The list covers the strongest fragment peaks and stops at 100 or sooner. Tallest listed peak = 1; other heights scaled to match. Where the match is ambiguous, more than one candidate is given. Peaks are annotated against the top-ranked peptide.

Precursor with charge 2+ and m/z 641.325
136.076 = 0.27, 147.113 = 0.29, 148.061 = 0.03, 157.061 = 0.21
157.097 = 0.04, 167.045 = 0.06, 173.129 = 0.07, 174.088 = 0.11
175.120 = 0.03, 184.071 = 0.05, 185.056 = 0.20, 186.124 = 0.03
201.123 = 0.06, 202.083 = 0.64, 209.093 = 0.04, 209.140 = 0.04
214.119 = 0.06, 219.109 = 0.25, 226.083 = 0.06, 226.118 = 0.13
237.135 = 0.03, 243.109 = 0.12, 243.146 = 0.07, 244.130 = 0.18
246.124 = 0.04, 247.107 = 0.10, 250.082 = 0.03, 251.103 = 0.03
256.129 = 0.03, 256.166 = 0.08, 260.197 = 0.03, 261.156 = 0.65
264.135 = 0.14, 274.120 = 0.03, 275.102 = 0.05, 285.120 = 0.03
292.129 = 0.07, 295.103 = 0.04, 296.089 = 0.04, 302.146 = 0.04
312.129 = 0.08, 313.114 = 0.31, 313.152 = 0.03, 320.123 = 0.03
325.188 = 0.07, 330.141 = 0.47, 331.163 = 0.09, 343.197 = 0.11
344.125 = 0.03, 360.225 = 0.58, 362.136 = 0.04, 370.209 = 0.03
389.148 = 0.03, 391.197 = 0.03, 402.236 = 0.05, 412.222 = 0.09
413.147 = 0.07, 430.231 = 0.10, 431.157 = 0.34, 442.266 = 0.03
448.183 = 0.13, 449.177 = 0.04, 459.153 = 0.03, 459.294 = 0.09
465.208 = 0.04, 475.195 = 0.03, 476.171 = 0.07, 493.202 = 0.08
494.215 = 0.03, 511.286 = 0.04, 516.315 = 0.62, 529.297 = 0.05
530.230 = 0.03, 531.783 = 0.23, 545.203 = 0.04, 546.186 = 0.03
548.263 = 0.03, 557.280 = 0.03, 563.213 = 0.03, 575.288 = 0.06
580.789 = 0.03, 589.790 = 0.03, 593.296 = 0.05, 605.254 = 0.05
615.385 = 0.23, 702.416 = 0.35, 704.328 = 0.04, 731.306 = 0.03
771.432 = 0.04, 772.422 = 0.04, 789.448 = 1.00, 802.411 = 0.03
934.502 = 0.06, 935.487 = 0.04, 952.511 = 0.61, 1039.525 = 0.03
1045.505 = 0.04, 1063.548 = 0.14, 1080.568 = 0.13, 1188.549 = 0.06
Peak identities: y(1) (147.113) | y(2) (261.156) | y(3) (360.225) | y(4) (459.294) | y(5) (516.315) | y(6) (615.385) | y(7) (702.416) | y(8) (789.448) | y(9) (952.511) | y(10) (1080.568) | b(2) (202.083) | b(3) (330.141) | b(4) (493.202) | y(2)-18 (243.146) | y(2)-17 (244.130) | y(3)-17 (343.197) | y(4)-17 (442.266) | y(8)-18 (771.432) | y(8)-17 (772.422) | y(9)-18 (934.502) | y(9)-17 (935.487) | y(10)-17 (1063.548) | y(10)-18^2+ (531.783) | b(2)-18 (184.071) | b(2)-17 (185.056) | b(3)-18 (312.129) | b(3)-17 (313.114) | b(4)-18 (475.195) | b(5)-17 (563.213) | a(2) (174.088) | a(3) (302.146) | a(4) (465.208) | internal-VG (157.097) | internal-VN-28 (186.124) | internal-VN (214.119) | internal-NQ (243.109) | internal-YS (251.103) | internal-VGV (256.166) | internal-QY-28 (264.135) | internal-QY (292.129) | internal-SSVG (331.163) | internal-GVVN (370.209) | immonium Y (136.076)
Proposed sequence: SNQYSSVGVVNK 99%
Mods: none
Formula: C54H88N16O20
Monoisotopic mass: 1280.6361 Da
Precursor neutral mass: 1280.635 Da
Peptide ends: one end was not made by the enzyme
Stretches of unproven order: S1-N2

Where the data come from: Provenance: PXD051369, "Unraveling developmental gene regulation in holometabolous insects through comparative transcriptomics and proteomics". Sample origin: Bombyx mori. The sample: material: whole animal; time: egg, freshly laid (white); stage: egg. Proteins were cut into peptides with trypsin. Fragmentation by HCD; spectra measured on Orbitrap Exploris 480.